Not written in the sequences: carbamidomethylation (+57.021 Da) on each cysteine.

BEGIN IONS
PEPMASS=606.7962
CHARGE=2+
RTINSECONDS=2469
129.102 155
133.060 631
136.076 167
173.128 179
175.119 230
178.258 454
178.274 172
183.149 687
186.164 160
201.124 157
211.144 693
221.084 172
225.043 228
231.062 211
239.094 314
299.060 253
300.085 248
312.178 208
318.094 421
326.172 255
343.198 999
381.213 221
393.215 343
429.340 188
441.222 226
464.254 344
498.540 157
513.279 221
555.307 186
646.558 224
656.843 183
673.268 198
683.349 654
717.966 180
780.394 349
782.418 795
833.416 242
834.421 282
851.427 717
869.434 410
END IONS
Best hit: DDSLVELEHR
ID confidence: secure
Formula: C50H81N15O20
Mass error: -0.3 ppm
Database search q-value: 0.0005
Protein: Phospholipase DDHD1 (Ddhd1, Q80YA3)
Position in protein: 484-493
Organism: Mus musculus
Neutral mass: 1211.578 Da
Order not fixed by the main ion series: E6-L7
Peak annotations:
mz,ion
175.119,y1
231.062,b2
300.085,b3-H2O
312.178,y2
318.094,b3
441.222,y3
683.349,y5
782.418,y6

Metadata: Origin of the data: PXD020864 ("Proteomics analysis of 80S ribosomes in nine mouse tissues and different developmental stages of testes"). The sample was prepared from Mus musculus. Experimental condition: material: testis; time: 4 weeks postnatal; extract: 80S ribosome (monosome) proteins. Enzyme: trypsin. Instrument used: Orbitrap Fusion Lumos. Fragmentation used: HCD.